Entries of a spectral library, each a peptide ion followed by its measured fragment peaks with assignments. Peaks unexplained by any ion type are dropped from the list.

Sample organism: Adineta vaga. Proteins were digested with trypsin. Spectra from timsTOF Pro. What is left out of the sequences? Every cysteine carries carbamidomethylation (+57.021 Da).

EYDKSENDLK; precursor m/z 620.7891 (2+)
260.196	108	y2
265.119	100	a2
275.103	34	b2-H2O
375.224	30	y3
446.151	36	int(SEND)
489.269	67	y4
605.259	52	b5-H2O
618.312	76	y5
623.268	33	b5
687.329	50	y6-H2O
705.342	465	y6
734.303	69	b6-H2O
816.416	35	y7-NH3
833.438	171	y7
848.339	34	b7-H2O
930.455	36	y8-H2O
948.464	399	y8
963.371	160	b8-H2O
981.382	192	b8
1093.518	27	y9-H2O
1094.473	55	b9
1111.527	192	y9
1240.572	999	precursor
Confidence: 99%

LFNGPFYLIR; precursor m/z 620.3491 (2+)
233.167	99	a2
261.159	21	b2
262.119	31	int(FN)
319.141	30	int(FNG)
401.287	81	y3
433.251	38	y7++
564.352	194	y4
711.422	149	y5
808.472	505	y6
865.494	637	y7
962.509	307	y8-NH3
979.536	999	y8
1126.607	217	y9
Confidence: 99%

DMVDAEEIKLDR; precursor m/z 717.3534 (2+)
219.080	54	a2
247.075	73	b2
346.142	22	b3
403.232	55	y3
445.160	23	int(DAEE)
461.173	39	b4
504.214	23	a5
514.302	20	y4-NH3
531.326	140	y4
532.206	49	b5
644.411	122	y5
659.836	31	y11++
660.337	35	y11++ 13C
661.252	15	b6
762.301	15	a7
773.454	179	y6
790.293	35	b7
884.493	22	y7-H2O
902.494	231	y7
973.532	300	y8
1070.553	39	y9-H2O
1071.558	39	y9-H2O 13C
1088.561	564	y9
1187.629	314	y10
1433.698	999	precursor
Confidence: 99%

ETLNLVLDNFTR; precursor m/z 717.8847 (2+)
228.136	44	int(LN)
326.171	43	b3-H2O
440.211	126	b4-H2O
441.199	62	b4-NH3
442.267	34	int(TLNL)
458.224	148	b4
537.279	185	y4
543.317	63	a5
553.301	168	b5-H2O
554.286	76	b5-NH3
571.310	103	b5
652.305	355	y5
709.374	49	precursor-NH3++
748.367	45	y6-NH3
765.389	999	y6
846.451	88	y7-H2O
864.458	759	y7
977.542	261	y8
1074.559	52	y9-NH3
1091.584	321	y9
Confidence: 99%

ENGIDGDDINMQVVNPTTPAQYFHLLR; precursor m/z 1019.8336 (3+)
301.113	17	b3
414.201	13	b4
529.225	14	b5
798.298	19	b8-H2O
911.372	23	b9-H2O
1144.631	93	y9
1401.595	21	b13
1443.780	153	y12
1500.674	13	b14
1557.819	86	y13
1656.887	48	y14
1755.964	18	y15
1895.849	24	b18-H2O
2129.092	58	y18
2242.184	16	y19
2357.205	33	y20
2472.228	18	y21
2529.250	41	y22
2626.258	18	y23-H2O
2644.280	104	y23
2814.387	45	y25
3057.479	999	precursor
Confidence: 99%